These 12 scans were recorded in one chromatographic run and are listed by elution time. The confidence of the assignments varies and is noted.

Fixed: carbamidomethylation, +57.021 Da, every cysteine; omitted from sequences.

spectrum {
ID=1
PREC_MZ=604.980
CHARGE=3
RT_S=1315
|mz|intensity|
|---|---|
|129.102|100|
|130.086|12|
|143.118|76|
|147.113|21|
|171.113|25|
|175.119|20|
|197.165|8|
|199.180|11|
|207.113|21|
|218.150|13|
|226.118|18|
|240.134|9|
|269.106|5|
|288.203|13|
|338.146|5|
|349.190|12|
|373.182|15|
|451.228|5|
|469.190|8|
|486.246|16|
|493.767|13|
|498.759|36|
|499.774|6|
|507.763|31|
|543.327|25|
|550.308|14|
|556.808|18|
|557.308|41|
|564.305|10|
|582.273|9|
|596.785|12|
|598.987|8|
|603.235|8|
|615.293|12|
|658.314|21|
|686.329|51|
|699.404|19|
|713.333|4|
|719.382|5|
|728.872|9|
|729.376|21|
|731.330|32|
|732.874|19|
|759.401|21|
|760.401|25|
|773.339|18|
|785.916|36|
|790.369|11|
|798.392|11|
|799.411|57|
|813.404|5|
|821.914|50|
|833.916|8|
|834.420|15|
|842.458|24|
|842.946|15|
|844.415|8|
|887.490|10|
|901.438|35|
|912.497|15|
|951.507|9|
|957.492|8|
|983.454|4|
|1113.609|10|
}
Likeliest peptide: AVSERDDKLLAEHMAK, probability 0.99
Calculated monoisotopic mass: 1811.9200 Da; Bond coverage: 11 of 15; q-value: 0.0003; Precursor neutral mass: 1811.918 Da
Fragment assignments: 129.102 (y1-H2O), 130.086 (y1-NH3), 143.118 (a2), 147.113 (y1), 171.113 (b2), 218.150 (y2), 240.134 (b3-H2O), 269.106 (int(HM)), 338.146 (int(AEH)), 349.190 (y3), 373.182 (int(SER)), 451.228 (b8^2), 486.246 (y4), 498.759 (b9-H2O^2), 507.763 (b9^2), 564.305 (b10^2), 615.293 (y5), 658.314 (b6), 686.329 (y6), 732.874 (b13^2), 773.339 (b7), 798.392 (b14^2), 799.411 (y7), 813.404 (y14-NH3^2), 821.914 (y14^2), 833.916 (b15^2), 834.420 (b15^2 iso1), 901.438 (b8), 912.497 (y8)
Probably mixed in: KLIGATDPQKSEPGTIR [z=3] - 175.119 (y1), 288.203 (y2), 543.327 (y5), 699.404 (b7), 759.401 (y7), 887.490 (y8)

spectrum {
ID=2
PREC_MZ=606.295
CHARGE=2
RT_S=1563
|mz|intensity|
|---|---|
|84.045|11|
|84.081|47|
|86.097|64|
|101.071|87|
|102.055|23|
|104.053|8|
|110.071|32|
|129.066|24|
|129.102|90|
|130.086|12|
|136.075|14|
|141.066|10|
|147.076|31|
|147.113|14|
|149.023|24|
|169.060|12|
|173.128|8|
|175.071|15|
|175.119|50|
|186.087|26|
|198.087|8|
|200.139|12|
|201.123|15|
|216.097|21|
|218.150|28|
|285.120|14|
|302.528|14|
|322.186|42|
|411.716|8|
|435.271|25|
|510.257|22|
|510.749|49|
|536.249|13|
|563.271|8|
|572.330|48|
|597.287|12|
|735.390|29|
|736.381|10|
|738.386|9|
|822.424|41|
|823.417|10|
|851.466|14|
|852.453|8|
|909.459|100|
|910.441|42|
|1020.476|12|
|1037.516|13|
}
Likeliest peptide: SSQSSYHLFR, probability 0.99
Calculated monoisotopic mass: 1210.5731 Da; Bond coverage: 8 of 9; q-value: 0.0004; Precursor neutral mass: 1210.575 Da
Fragment assignments: 84.045 (immonium Q-NH3), 86.097 (immonium L/I), 101.071 (immonium Q), 110.071 (immonium H), 136.075 (immonium Y), 147.076 (a2), 175.071 (b2), 175.119 (y1), 198.087 (int(SQ-H2O)), 216.097 (int(SQ)), 285.120 (b3-H2O), 322.186 (y2), 411.716 (y6^2), 435.271 (y3), 510.257 (y8-H2O^2), 510.749 (y8-NH3^2), 572.330 (y4), 597.287 (parent-H2O^2), 735.390 (y5), 822.424 (y6), 909.459 (y7), 1037.516 (y8)

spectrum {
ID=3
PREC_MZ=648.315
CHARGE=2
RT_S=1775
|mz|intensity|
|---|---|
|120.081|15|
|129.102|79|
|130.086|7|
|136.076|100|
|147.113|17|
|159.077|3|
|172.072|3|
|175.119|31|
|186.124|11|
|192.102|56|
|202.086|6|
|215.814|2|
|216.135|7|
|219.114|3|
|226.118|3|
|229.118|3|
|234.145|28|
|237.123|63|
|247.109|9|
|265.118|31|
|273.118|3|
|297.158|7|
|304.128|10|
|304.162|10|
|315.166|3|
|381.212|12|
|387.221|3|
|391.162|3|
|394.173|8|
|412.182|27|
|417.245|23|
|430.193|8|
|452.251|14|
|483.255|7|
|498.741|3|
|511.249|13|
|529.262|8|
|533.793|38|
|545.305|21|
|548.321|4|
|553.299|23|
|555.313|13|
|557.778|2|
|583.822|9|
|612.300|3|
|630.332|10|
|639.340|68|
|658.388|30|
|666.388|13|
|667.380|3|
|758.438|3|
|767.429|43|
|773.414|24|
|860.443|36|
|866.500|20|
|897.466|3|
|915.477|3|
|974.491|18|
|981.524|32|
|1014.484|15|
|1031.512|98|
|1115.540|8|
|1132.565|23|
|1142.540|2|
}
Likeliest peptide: YTGNSDLQLER, probability 0.99
Calculated monoisotopic mass: 1294.6153 Da; Bond coverage: 10 of 10; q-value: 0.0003; Precursor neutral mass: 1294.615 Da
Fragment assignments: 136.076 (immonium Y), 159.077 (int(TG)), 172.072 (int(GN)), 175.119 (y1), 229.118 (int(DL)), 237.123 (a2), 247.109 (b2-H2O), 265.118 (b2), 273.118 (int(TGN)), 304.128 (b3-H2O), 304.162 (y2), 417.245 (y3), 545.305 (y4), 557.778 (y10-H2O^2), 658.388 (y5), 773.414 (y6), 860.443 (y7), 974.491 (y8), 1014.484 (y9-NH3), 1031.512 (y9), 1115.540 (y10-NH3), 1132.565 (y10)
Probably mixed in: EGKDVTITAFSK [z=2] - 147.113 (y1), 234.145 (y2), 315.166 (b3), 381.212 (y3), 430.193 (b4), 452.251 (y4), 529.262 (b5), 553.299 (y5), 767.429 (y7), 866.500 (y8), 915.477 (b9), 981.524 (y9)

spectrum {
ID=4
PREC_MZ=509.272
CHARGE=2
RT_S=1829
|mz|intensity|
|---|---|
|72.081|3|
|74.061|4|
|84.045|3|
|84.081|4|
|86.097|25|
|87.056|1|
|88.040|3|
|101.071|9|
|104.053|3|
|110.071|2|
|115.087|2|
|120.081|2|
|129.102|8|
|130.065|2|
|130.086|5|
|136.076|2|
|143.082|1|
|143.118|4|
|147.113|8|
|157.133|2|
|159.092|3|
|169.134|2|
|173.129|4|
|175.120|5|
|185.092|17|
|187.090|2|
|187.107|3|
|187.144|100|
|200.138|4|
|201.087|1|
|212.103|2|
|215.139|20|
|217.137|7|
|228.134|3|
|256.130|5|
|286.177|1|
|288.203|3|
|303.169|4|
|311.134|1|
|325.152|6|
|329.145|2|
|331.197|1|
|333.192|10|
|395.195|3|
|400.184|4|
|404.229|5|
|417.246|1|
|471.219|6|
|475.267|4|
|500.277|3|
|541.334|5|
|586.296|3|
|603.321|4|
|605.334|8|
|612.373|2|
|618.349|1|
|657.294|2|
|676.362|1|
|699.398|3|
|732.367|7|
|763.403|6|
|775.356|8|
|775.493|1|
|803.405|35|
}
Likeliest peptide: TLAEQAAWK, probability 0.99
Calculated monoisotopic mass: 1016.5291 Da; Bond coverage: 7 of 8; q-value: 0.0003; Precursor neutral mass: 1016.529 Da
Fragment assignments: 74.061 (a1), 84.045 (immonium E-H2O), 84.081 (immonium K-NH3), 86.097 (immonium L/I), 101.071 (immonium Q), 115.087 (int(AA-CO)), 129.102 (y1-H2O), 130.086 (y1-NH3), 143.082 (int(AA)), 147.113 (y1), 159.092 (immonium W), 187.144 (a2), 201.087 (int(AE)), 215.139 (b2), 286.177 (b3), 311.134 (int(AEQ-H2O)), 329.145 (int(AEQ)), 333.192 (y2), 400.184 (int(AEQA)), 404.229 (y3), 475.267 (y4), 586.296 (y5-NH3), 603.321 (y5), 732.367 (y6), 803.405 (y7)

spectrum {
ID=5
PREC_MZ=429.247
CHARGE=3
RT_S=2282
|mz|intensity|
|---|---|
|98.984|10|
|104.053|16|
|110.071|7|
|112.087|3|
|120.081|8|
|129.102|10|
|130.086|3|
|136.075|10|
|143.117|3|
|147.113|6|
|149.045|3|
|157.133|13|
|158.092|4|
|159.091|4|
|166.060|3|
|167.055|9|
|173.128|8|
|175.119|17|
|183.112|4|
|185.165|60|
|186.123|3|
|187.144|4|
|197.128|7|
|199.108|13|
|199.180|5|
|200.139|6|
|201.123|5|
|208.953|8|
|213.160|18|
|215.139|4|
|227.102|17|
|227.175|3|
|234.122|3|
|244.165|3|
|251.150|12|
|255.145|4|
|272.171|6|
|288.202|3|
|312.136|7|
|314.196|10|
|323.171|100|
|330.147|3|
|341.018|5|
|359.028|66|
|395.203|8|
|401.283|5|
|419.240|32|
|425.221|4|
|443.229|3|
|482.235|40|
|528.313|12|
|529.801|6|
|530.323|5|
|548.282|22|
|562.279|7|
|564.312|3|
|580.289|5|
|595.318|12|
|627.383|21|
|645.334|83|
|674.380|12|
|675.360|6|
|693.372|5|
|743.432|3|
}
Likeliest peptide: KAAVSAMPELLR, probability 0.90
Calculated monoisotopic mass: 1284.7224 Da; Bond coverage: 7 of 11; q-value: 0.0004; Precursor neutral mass: 1284.719 Da
Fragment assignments: 104.053 (immonium M), 112.087 (immonium R-NH3), 158.092 (y1-NH3), 175.119 (y1), 183.112 (b2-NH3), 200.139 (b2), 288.202 (y2), 314.196 (y5^2), 401.283 (y3), 443.229 (b9^2), 528.313 (b6), 530.323 (y4), 627.383 (y5)

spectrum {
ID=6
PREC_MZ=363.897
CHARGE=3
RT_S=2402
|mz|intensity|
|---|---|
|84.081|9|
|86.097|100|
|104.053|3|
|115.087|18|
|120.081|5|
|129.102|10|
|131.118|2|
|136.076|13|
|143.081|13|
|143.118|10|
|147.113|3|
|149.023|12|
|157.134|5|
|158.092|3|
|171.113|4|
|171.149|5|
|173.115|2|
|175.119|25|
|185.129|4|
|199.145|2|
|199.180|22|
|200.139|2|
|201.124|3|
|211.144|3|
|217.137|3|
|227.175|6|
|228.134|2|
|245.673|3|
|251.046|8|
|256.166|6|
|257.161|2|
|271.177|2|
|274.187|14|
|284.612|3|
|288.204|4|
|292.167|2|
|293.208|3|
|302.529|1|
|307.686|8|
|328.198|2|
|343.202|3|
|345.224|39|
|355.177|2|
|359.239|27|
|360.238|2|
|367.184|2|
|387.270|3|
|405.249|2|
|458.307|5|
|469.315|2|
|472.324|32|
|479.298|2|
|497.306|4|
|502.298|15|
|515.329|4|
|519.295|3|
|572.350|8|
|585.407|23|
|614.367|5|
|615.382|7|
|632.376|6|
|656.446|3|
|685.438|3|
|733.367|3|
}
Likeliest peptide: YKLLGGLAVR, probability 0.99
Calculated monoisotopic mass: 1088.6706 Da; Bond coverage: 8 of 9; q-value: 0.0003; Precursor neutral mass: 1088.669 Da
Fragment assignments: 84.081 (immonium K-NH3), 86.097 (immonium L/I), 136.076 (immonium Y), 143.118 (int(LG-CO)), 157.134 (int(LA-CO)), 158.092 (y1-NH3), 171.113 (int(LG)), 173.115 (y3^2), 175.119 (y1), 185.129 (int(LA)), 199.180 (int(LL-CO)), 227.175 (int(LL)), 228.134 (int(LGG)), 257.161 (y2-NH3), 274.187 (y2), 292.167 (b2), 307.686 (b6-H2O^2), 328.198 (y3-NH3), 345.224 (y3), 405.249 (b3), 458.307 (y4), 515.329 (y5), 572.350 (y6), 614.367 (b6-H2O), 632.376 (b6), 685.438 (y7)

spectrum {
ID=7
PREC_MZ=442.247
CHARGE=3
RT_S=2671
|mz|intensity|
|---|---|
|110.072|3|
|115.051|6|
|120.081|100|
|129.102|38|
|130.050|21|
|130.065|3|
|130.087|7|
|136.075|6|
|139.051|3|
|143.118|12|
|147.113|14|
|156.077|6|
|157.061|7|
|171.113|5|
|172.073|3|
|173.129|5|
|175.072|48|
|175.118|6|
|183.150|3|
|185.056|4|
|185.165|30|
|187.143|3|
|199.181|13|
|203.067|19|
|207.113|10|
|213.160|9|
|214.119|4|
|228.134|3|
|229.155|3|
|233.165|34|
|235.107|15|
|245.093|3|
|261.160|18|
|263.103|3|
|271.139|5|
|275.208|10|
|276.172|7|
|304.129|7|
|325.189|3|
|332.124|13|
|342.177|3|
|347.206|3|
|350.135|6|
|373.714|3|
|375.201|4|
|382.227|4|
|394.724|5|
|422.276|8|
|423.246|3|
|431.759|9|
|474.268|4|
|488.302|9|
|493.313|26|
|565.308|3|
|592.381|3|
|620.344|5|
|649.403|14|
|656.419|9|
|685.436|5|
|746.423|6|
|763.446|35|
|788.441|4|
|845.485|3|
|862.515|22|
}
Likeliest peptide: DSFLVNGVAFKK, probability 0.99
Calculated monoisotopic mass: 1323.7187 Da; Bond coverage: 10 of 11; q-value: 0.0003; Precursor neutral mass: 1323.719 Da
Fragment assignments: 120.081 (immonium F), 129.102 (y1-H2O), 130.087 (y1-NH3), 143.118 (int(VA-CO)), 147.113 (y1), 171.113 (int(VA)), 172.073 (int(NG)), 175.072 (a2), 185.056 (b2-H2O), 185.165 (int(LV-CO)), 203.067 (b2), 207.113 (int(SF-CO)), 213.160 (int(LV)), 214.119 (int(VN)), 228.134 (int(GVA)), 233.165 (int(FL-CO)), 235.107 (int(SF)), 261.160 (int(FL)), 271.139 (int(VNG)), 275.208 (y2), 276.172 (int(FK)), 332.124 (b3-H2O), 342.177 (int(NGVA)), 347.206 (int(AFK)), 350.135 (b3), 373.714 (y7-NH3^2), 375.201 (int(GVAF)), 382.227 (y7^2), 422.276 (y3), 423.246 (y8-NH3^2), 431.759 (y8^2), 474.268 (int(FLVN)), 488.302 (y9^2), 493.313 (y4), 592.381 (y5), 649.403 (y6), 746.423 (y7-NH3), 763.446 (y7), 845.485 (y8-NH3), 862.515 (y8)

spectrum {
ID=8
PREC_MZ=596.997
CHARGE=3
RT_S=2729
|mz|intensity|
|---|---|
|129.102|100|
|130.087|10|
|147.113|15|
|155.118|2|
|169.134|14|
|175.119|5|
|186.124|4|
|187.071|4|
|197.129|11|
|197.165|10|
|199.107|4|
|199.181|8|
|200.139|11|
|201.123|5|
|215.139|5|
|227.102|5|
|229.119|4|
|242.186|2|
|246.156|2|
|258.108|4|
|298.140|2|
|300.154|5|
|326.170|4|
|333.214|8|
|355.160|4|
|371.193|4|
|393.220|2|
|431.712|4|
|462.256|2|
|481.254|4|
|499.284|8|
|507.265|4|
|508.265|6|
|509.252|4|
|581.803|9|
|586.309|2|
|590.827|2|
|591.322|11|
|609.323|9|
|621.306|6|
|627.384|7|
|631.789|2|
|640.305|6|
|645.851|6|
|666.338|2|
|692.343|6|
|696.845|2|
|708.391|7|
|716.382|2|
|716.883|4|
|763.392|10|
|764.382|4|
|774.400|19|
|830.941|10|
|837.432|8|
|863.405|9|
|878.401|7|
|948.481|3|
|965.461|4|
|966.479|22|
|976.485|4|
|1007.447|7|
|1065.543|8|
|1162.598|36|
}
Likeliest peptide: KIDAAKPISEVFEDVK, probability 0.90
Calculated monoisotopic mass: 1787.9669 Da; Bond coverage: 7 of 15; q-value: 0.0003; Precursor neutral mass: 1787.969 Da
Fragment assignments: 129.102 (y1-H2O), 130.087 (y1-NH3), 147.113 (y1), 242.186 (b2), 258.108 (int(DAA)), 300.154 (int(IDA)), 371.193 (int(IDAA)), 499.284 (b5), 581.803 (y10^2), 591.322 (parent-NH3^3), 627.384 (b6), 645.851 (y11^2), 716.883 (y13^2), 763.392 (b14-H2O^2), 774.400 (y14^2), 830.941 (y15^2), 1065.543 (y9), 1162.598 (y10)

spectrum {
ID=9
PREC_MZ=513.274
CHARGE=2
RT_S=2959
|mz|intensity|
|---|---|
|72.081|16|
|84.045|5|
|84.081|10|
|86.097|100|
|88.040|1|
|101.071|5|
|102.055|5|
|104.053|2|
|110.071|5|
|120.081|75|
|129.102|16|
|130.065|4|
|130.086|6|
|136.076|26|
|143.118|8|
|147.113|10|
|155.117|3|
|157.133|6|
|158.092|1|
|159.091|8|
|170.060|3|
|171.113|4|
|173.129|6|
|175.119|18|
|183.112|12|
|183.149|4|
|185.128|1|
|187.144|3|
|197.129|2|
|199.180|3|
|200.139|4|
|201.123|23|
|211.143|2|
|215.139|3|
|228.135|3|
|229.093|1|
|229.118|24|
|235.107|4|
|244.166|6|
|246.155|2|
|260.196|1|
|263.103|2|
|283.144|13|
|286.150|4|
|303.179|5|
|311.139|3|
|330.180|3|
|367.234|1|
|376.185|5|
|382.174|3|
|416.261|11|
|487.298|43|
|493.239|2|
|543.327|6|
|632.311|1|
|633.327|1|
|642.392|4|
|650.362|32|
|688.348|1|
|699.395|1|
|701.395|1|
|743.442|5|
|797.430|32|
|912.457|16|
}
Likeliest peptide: IDFYALQR, probability 0.99
Calculated monoisotopic mass: 1024.5342 Da; Bond coverage: 7 of 7; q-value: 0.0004; Precursor neutral mass: 1024.533 Da
Fragment assignments: 84.045 (immonium Q-NH3), 86.097 (immonium L/I), 88.040 (immonium D), 101.071 (immonium Q), 120.081 (immonium F), 136.076 (immonium Y), 157.133 (int(AL-CO)), 158.092 (y1-NH3), 175.119 (y1), 185.128 (int(AL)), 201.123 (a2), 229.118 (b2), 235.107 (int(YA)), 263.103 (int(DF)), 283.144 (int(FY-CO)), 286.150 (y2-NH3), 303.179 (y2), 311.139 (int(FY)), 376.185 (b3), 382.174 (int(FYA)), 416.261 (y3), 487.298 (y4), 650.362 (y5), 797.430 (y6), 912.457 (y7)

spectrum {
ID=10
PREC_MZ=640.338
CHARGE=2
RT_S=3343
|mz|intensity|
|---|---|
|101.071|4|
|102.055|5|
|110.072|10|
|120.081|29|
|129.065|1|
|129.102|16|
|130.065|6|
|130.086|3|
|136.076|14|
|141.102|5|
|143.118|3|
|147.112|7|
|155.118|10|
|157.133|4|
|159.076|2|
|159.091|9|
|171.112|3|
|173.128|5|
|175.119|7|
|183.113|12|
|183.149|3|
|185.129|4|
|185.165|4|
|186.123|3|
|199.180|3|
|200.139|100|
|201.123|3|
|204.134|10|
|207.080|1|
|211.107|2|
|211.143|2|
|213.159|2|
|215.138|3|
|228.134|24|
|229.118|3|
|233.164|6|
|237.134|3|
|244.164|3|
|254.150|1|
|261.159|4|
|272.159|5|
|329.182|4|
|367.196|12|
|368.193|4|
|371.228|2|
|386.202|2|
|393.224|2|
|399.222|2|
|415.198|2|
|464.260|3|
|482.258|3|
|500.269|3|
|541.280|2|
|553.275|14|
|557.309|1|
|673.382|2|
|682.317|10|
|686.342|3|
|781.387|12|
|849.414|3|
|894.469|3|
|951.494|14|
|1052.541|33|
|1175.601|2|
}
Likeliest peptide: NITGLVEWYGK, probability 0.80 / NLTGLVEWYGK, probability 0.15
Mass alone cannot separate the I and L versions.
Precursor neutral mass: 1278.661 Da
Fragment assignments for the first candidate: 102.055 (immonium E), 129.102 (y1-H2O), 130.086 (y1-NH3), 136.076 (immonium Y), 143.118 (int(GL-CO)), 147.112 (y1), 159.076 (int(TG)), 159.091 (immonium W), 171.112 (int(GL)), 185.165 (int(LV-CO)), 186.123 (y2-H2O), 200.139 (a2), 201.123 (int(VE-CO)), 204.134 (y2), 211.107 (b2-NH3), 213.159 (int(LV)), 215.138 (int(IT)), 228.134 (b2), 229.118 (int(VE)), 254.150 (int(ITG-H2O)), 272.159 (int(ITG)), 329.182 (b3), 367.196 (y3), 368.193 (b4-H2O), 371.228 (int(TGLV)), 386.202 (b4), 399.222 (int(GLVE)), 415.198 (int(VEW)), 482.258 (b5-NH3), 553.275 (y4), 682.317 (y5), 781.387 (y6), 894.469 (y7), 951.494 (y8), 1052.541 (y9)

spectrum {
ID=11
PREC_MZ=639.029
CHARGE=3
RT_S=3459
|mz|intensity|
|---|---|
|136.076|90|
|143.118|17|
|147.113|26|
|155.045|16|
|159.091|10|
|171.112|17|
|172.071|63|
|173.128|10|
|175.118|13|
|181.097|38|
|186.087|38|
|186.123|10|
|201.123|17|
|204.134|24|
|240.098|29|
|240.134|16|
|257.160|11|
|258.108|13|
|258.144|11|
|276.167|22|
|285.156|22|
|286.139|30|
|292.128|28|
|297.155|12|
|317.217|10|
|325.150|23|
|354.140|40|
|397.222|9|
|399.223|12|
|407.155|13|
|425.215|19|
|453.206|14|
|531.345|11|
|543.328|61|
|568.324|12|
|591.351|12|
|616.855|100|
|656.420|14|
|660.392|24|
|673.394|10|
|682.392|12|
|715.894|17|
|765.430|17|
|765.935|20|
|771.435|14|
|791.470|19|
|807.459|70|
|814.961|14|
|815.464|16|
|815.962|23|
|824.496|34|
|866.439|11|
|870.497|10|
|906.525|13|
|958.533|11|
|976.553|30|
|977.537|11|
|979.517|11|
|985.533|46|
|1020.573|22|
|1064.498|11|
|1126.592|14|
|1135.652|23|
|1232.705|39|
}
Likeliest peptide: GNLGIDLPPEKVFLFQK, probability 0.90
Calculated monoisotopic mass: 1914.0615 Da; Bond coverage: 7 of 16; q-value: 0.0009; Precursor neutral mass: 1914.065 Da
Fragment assignments: 147.113 (y1), 155.045 (b2-NH3), 172.071 (b2), 257.160 (a3), 258.144 (y2-NH3), 285.156 (b3), 286.139 (int(GID)), 325.150 (b4-NH3), 399.223 (int(LGID)), 568.324 (y9^2), 616.855 (y10^2), 673.394 (y11^2), 682.392 (y5), 815.962 (y14^2), 1135.652 (y9), 1232.705 (y10)

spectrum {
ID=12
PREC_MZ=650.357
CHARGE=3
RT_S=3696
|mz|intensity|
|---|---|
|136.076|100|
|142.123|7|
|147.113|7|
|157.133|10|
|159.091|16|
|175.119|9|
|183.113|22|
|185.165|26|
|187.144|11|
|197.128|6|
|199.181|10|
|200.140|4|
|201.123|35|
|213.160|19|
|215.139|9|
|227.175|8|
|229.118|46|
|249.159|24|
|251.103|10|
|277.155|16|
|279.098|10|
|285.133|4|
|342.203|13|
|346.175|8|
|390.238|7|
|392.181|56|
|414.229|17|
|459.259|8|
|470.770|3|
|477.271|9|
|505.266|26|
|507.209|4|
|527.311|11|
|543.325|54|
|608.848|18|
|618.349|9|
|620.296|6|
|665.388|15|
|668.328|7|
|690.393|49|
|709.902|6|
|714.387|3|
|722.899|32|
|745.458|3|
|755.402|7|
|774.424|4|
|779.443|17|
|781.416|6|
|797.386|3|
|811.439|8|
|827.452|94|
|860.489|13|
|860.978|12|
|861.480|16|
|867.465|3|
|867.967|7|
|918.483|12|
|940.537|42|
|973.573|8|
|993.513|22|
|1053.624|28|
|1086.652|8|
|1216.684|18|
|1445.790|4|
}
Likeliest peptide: LDYLDLYLIHFPVATR, probability 0.99
Calculated monoisotopic mass: 1948.0458 Da; Bond coverage: 12 of 15; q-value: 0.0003; Precursor neutral mass: 1948.049 Da
Fragment assignments: 136.076 (immonium Y), 175.119 (y1), 197.128 (int(PV)), 199.181 (int(LI-CO)), 201.123 (a2), 227.175 (int(LI)), 229.118 (b2), 249.159 (int(YL-CO)), 251.103 (int(DY-CO)), 277.155 (int(YL)), 279.098 (int(DY)), 285.133 (int(HF)), 342.203 (int(LDL)), 390.238 (int(LYL)), 392.181 (b3), 414.229 (y7^2), 470.770 (y8^2), 477.271 (a4), 505.266 (b4), 507.209 (int(DYLD)), 527.311 (y9^2), 543.325 (y5), 608.848 (y10^2), 620.296 (b5), 665.388 (y11^2), 690.393 (y6), 714.387 (y12-NH3^2), 722.899 (y12^2), 779.443 (y13^2), 827.452 (y7), 860.978 (y14^2), 861.480 (y14^2 iso1), 918.483 (y15^2), 940.537 (y8), 1053.624 (y9), 1216.684 (y10)

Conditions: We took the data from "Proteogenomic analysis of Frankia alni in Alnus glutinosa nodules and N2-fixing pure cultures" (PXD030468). Pellets lysed in LDS buffer with bead-beating, short SDS-PAGE, single-band in-gel reduction, iodoacetamide alkylation and trypsin digestion. NanoLC C18 60 min gradient on a Q Exactive HF, Top20 data-dependent acquisition, spectral counting. Experimental condition: organism: Frankia alni; strain: ACN14a. Digestion enzyme: trypsin. These spectra were measured on Q Exactive HF.